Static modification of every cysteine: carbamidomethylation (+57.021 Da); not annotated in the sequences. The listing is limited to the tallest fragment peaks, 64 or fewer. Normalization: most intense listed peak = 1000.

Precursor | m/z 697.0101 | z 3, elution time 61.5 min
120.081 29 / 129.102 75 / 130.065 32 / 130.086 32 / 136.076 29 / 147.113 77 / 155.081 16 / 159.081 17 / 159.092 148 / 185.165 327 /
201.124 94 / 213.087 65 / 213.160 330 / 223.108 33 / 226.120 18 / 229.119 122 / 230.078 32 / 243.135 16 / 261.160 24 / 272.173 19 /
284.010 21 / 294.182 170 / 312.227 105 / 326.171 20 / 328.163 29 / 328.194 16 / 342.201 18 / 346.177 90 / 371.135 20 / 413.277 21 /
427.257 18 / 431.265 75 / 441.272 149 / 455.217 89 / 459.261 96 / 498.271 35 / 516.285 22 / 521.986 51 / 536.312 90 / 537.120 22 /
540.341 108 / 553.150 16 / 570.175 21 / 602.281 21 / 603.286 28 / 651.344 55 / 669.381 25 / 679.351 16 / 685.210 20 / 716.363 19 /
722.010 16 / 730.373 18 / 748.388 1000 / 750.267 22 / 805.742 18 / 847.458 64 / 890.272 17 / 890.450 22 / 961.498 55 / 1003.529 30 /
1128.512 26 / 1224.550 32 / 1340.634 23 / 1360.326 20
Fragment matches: 147.113 y1 +K; 294.182 y2 +F; 536.312 y4 +LE; 326.171 y5^2 +D; 748.388 y6 +P; 847.458 y7 +V; 961.498 y8 +N; 213.160 b2 +VI; 312.227 b3 +V; 441.272 b4 +E; 540.341 b5 +V; 669.381 b6 +E; 1340.634 b12; 129.102 y1-H2O; 130.086 y1-NH3; 730.373 y6-H2O; 1224.550 b11-NH3; 185.165 a2; 413.277 a4; 201.124 int(VE-CO); 213.087 int(PD); 229.119 int(VE); 230.078 int(DN); 243.135 int(LE); 342.201 int(IVE); 455.217 int(PDLE); 602.281 int(PDLEF); 120.081 Imm-F; 603.286 int(PDLEF)+i
Best candidate: VIVEVEDNNDNVPDLEFK as its M+1 isotope
Confidence in the match: highly likely
Calculated monoisotopic mass: 2087.0059 Da
Bonds covered: 12 of 17
Species: Homo sapiens
Precursor neutral mass: 2088.008 Da (M+1 peak)

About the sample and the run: The sample was taken from Homo sapiens. The peptides come from proteins digested with trypsin. The fragmentation method was HCD.